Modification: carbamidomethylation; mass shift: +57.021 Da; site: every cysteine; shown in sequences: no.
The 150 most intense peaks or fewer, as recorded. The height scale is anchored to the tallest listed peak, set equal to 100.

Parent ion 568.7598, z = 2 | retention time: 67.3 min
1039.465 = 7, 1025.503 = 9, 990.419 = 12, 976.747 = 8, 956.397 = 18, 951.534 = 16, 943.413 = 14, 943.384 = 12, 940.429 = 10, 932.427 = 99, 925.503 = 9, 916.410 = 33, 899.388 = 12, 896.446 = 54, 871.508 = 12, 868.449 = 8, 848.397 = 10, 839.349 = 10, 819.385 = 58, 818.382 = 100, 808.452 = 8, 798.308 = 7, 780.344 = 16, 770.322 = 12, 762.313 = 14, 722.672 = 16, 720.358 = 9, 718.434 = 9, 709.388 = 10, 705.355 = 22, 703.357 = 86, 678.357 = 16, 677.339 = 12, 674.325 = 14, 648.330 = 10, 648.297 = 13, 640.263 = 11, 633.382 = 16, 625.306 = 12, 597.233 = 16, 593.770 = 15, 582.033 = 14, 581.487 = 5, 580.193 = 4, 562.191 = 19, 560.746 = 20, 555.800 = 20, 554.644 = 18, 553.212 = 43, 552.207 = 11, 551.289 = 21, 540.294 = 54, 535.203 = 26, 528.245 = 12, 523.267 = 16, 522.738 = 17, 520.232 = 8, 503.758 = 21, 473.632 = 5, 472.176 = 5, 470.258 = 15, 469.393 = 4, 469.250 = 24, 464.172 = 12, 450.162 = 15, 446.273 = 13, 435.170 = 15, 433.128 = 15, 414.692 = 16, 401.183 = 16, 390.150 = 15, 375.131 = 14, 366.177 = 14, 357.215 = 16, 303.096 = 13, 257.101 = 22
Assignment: GFNDYAFFR - 99%
Formula: C55H69N13O14
Theoretical neutral mass: 1135.5087 Da
Precursor mass error: -3.2 ppm
Cleavages seen: 4 of 8
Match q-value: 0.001
Precursor neutral mass: 1135.505 Da
Order not fixed by the main ion series: G1-F2, A6-R9
Assignments:
401.183	y6-NH3++
523.267	y4-NH3
540.294	y4
597.233	b5
703.357	y5
798.308	b7-NH3
818.382	y6
819.385	y6 isotope
932.427	y7

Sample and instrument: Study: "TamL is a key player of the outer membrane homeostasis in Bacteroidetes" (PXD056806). The sample analysed here came from Flavobacterium johnsoniae. Recorded for this sample: medium: CYE medium. Enzyme: trypsin. Acquisition instrument: timsTOF Pro.